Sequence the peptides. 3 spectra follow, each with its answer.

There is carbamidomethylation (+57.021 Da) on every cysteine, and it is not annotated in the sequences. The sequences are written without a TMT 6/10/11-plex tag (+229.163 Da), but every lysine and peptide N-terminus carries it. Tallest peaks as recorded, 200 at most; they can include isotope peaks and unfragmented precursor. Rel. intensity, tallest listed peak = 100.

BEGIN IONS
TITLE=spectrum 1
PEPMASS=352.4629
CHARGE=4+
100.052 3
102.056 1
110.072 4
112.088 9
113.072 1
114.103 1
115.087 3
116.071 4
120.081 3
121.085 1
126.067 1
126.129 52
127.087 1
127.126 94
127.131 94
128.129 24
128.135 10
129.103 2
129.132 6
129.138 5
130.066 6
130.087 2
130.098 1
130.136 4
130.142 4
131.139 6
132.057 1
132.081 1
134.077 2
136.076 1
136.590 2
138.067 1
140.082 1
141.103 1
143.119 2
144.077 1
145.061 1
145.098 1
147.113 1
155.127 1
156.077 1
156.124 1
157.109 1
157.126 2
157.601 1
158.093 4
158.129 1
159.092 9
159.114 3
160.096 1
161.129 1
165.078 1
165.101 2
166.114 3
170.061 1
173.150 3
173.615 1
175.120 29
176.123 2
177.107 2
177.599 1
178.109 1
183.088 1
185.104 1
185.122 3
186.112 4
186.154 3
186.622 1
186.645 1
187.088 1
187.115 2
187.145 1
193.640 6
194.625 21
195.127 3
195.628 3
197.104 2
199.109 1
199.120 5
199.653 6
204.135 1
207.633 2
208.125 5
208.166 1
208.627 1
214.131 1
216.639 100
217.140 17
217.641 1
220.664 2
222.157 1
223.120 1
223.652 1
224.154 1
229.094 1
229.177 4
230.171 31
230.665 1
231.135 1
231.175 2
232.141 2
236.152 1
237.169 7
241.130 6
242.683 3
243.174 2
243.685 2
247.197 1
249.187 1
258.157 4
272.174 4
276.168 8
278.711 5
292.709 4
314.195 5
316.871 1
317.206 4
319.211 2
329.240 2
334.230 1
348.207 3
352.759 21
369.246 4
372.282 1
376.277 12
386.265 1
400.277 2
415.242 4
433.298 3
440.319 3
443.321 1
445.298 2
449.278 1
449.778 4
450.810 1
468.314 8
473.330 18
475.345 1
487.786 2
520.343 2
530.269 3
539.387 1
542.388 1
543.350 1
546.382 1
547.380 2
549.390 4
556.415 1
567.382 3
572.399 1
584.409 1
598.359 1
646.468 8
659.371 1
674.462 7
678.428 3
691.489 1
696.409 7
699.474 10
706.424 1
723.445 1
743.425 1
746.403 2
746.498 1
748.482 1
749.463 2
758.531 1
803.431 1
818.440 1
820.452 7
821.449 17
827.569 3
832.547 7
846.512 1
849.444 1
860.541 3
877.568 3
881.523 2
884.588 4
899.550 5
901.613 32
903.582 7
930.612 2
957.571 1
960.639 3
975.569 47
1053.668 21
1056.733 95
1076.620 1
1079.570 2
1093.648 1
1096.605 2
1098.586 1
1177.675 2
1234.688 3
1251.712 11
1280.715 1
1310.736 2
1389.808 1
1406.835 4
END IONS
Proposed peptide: SKWDTRR
Confidence: 0.99
Share of listed intensity explained: 52% | Neutral mass: 1405.822 Da | Order not shown by the fragments: none
Peaks accounted for:
- y3++, 216.639
- tag reporter, 127.131
- tag reporter, 127.126
- tag reporter, 126.129
- b4+, 975.569
- cleaved tag, 230.171
- y1+, 175.120
- tag reporter, 128.129
- y3++ isotope, 217.140
- tag reporter, 128.135
- imm. R-NH3, 112.088
- imm. W, 159.092
- a2+, 646.468
- b2+, 674.462
- a3+, 832.547
- tag reporter, 129.132
- tag reporter, 131.139
- y3-NH3++, 208.125
- tag reporter, 129.138
- y2-NH3+, 314.195
- b1+, 317.206
- precursor+, 1406.835
- tag reporter, 130.136
- y3-NH3+, 415.242
- tag reporter, 130.142
- y1-NH3+, 158.093
- precursor-NH3++++, 348.207
- y4-NH3+, 530.269
- b3+, 860.541
- y2++, 166.114
- cleaved tag isotope, 231.175
- y3-H2O++, 207.633
- y1+ isotope, 176.123
- y3++ 2nd isotope, 217.641
- y1-H2O+, 157.109
- y2-NH3++, 157.601
- y3-NH3++ isotope, 208.627
- int KWD, 659.371
- imm. W isotope, 160.096
- b5+, 1076.620

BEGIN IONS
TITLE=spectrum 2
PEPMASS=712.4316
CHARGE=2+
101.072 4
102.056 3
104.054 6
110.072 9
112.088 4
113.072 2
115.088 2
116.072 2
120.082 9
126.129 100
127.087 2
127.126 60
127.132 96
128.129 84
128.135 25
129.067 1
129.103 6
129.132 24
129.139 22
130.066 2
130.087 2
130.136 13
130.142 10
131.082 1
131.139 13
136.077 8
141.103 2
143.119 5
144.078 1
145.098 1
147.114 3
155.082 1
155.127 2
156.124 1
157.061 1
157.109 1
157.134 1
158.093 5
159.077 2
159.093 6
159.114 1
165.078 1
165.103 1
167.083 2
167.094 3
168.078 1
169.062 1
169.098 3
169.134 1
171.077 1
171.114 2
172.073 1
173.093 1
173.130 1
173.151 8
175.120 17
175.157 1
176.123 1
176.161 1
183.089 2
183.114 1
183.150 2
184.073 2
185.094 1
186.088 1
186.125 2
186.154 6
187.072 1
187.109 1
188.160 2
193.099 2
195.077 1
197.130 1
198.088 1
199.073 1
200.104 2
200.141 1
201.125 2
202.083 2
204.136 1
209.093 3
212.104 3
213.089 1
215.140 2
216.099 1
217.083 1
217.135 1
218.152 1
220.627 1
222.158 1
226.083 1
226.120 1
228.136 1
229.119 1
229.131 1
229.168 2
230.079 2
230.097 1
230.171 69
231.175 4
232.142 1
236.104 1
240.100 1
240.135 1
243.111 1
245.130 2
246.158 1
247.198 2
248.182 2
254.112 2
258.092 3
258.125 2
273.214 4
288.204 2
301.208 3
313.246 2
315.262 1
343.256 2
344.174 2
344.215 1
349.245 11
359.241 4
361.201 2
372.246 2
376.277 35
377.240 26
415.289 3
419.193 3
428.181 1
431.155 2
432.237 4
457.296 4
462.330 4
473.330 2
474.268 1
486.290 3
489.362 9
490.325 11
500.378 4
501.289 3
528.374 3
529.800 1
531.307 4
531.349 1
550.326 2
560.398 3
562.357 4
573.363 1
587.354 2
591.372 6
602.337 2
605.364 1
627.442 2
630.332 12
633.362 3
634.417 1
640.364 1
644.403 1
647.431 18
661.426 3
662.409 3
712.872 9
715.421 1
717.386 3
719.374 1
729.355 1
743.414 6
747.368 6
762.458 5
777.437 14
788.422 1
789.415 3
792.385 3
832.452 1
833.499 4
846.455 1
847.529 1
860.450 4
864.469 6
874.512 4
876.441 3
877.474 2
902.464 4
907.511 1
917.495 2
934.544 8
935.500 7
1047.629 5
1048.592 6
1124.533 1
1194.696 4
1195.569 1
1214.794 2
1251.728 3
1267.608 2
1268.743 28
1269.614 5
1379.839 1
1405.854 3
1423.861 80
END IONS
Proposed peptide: FITADSAIK
Confidence: 0.99
Share of listed intensity explained: 66% | Neutral mass: 1422.849 Da | Order not shown by the fragments: none
Peaks accounted for:
- tag reporter, 126.129
- tag reporter, 127.132
- tag reporter, 128.129
- precursor+, 1423.861
- cleaved tag, 230.171
- tag reporter, 127.126
- y1+, 376.277
- b1+, 377.240
- tag reporter, 128.135
- tag reporter, 129.132
- tag reporter, 129.139
- y4+, 647.431
- b5+, 777.437
- tag reporter, 130.136
- tag reporter, 131.139
- b2+, 490.325
- a1+, 349.245
- tag reporter, 130.142
- y2+, 489.362
- imm. F, 120.082
- y7+, 934.544
- b7+, 935.500
- b3+, 591.372
- b6+, 864.469
- b8+, 1048.592
- y5+, 762.458
- y8+, 1047.629
- a2+, 462.330
- cleaved tag isotope, 231.175
- y6+, 833.499
- y3+, 560.398
- b4+, 662.409
- b7-H2O+, 917.495
- b6-H2O+, 846.455
- a7+, 907.511
- a4+, 634.417
- b4-H2O+, 644.403
- b3-H2O+, 573.363

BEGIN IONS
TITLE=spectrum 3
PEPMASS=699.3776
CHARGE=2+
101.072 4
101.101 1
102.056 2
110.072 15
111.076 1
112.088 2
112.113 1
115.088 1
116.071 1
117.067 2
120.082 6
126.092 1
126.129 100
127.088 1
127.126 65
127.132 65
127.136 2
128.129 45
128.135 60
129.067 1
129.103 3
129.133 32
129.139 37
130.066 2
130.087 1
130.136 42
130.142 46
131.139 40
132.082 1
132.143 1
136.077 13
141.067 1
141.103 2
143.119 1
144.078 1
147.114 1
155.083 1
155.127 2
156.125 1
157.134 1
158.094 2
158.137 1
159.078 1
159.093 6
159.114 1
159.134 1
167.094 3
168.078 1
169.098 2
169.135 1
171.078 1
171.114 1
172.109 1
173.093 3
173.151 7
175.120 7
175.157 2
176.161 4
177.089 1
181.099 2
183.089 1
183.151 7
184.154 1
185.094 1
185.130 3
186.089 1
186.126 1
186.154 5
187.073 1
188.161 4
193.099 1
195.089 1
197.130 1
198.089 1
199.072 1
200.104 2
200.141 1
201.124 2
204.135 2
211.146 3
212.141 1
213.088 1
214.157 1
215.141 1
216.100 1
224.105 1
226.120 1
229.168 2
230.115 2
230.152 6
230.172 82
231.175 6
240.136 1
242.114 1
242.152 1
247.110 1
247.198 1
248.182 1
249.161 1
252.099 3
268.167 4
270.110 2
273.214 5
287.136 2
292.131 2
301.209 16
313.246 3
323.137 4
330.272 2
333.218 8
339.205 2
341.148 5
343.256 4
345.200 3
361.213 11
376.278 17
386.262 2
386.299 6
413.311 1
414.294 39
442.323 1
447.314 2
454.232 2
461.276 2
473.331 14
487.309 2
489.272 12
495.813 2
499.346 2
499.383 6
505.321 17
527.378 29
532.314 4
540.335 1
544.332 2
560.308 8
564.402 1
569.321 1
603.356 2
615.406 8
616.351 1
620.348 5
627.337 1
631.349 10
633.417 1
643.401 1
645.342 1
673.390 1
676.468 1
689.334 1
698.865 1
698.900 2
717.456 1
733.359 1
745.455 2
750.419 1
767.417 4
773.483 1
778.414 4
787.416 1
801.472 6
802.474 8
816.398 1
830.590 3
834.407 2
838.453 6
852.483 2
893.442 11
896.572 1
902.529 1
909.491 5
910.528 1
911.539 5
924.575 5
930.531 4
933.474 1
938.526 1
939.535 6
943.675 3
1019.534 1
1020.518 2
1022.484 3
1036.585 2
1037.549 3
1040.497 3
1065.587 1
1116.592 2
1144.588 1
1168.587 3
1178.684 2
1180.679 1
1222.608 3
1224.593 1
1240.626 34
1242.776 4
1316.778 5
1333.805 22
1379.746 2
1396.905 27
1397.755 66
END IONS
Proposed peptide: MQAAFDEK
Confidence: 0.99
Share of listed intensity explained: 62% | Neutral mass: 1396.741 Da | Order not shown by the fragments: none
Peaks accounted for:
- tag reporter, 126.129
- cleaved tag, 230.172
- precursor+, 1397.755
- tag reporter, 127.126
- tag reporter, 127.132
- tag reporter, 128.135
- tag reporter, 130.142
- tag reporter, 128.129
- tag reporter, 130.136
- tag reporter, 131.139
- tag reporter, 129.139
- tag reporter, 129.133
- y2+, 505.321
- y1+, 376.278
- b2+, 489.272
- b6+, 893.442
- b1+, 361.213
- b4+, 631.349
- a1+, 333.218
- b3+, 560.308
- cleaved tag isotope, 231.175
- imm. F, 120.082
- y5+, 838.453
- y6+, 909.491
- y3+, 620.348
- y4+, 767.417
- imm. Q, 101.072
- a3+, 532.314
- b5+, 778.414
- y7+, 1037.549
- b7+, 1022.484
- a2+, 461.276
- imm. E, 102.056
- y7-NH3+, 1020.518
- y2-H2O+, 487.309
- tag reporter, 127.136
- y7-H2O+, 1019.534
- a5+, 750.419
- tag reporter isotope, 132.143

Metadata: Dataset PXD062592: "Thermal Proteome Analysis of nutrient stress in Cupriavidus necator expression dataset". This one is from Cupriavidus necator H16. Cleaved with trypsin. The measurements were made on Q Exactive. Multiply charged fragments may be listed at their singly charged m/z, since the data were charge-deconvoluted.